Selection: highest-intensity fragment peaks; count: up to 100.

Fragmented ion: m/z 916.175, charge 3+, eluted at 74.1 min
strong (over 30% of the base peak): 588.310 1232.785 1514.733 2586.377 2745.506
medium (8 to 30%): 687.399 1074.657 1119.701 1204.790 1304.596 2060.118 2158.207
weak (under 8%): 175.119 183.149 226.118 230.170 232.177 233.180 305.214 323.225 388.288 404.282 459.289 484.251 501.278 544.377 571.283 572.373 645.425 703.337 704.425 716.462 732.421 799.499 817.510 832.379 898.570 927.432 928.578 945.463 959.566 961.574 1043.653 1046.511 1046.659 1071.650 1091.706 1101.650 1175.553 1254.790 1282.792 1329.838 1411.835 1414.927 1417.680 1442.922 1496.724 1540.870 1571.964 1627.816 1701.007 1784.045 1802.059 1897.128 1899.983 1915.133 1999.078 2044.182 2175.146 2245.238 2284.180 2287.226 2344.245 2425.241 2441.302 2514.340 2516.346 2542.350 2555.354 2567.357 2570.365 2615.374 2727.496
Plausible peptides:
* (tmtpro)-PGIDK(tmtpro)LPIEETLEDSPQTR (prob. 99%)
Formula: C108[13C]14H202N26[15N]4O40; Bond coverage: 15 of 18; Taxon: Rattus norvegicus; Measured neutral mass: 2745.503 Da; Residues whose order the peaks leave open: P1-G2, P16-T18
Identified fragments: 588.310 = y_5 | 1514.733 = y_13 | 1232.785 = b_6 | 1119.701 = b_5 | 2060.118 = y_15 | 687.399 = b_4 | 1304.596 = y_11 | 1204.790 = a_6 | 1175.553 = y_10 | 1046.511 = y_9 | 1442.922 = b_8 | 1571.964 = b_9 | 1701.007 = b_10 | 703.337 = y_6 | 305.214 = whole tag | 1627.816 = y_14 | 501.278 = y_4 | 1802.059 = b_11 | 832.379 = y_7 | 2175.146 = y_16 | 175.119 = y_1 | 945.463 = y_8 | 572.373 = b_3 | 2044.182 = b_13 | 2555.354 = b_18-NH3 | 1915.133 = b_12 | 1329.838 = b_7 | 484.251 = y_4-NH3 | 459.289 = b_2 | 1417.680 = y_12 | 1414.927 = a_8 | 1784.045 = b_11-H2O | 544.377 = a_3 | 1091.706 = a_5 | 1897.128 = b_12-H2O | 571.283 = y_5-NH3 | 1496.724 = y_13-H2O | 226.118 = int. PQ

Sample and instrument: Organism(s): Rattus norvegicus. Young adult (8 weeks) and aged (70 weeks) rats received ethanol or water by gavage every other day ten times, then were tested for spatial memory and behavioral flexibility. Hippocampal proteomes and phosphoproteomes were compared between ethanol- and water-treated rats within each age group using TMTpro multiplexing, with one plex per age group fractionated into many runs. The sample: material: hippocampus; time: aged (70 weeks old at start); tmt mix: ethanol gavage and water gavage rats; fraction: 22. Proteins were digested with trypsin. MS used: Q Exactive HF.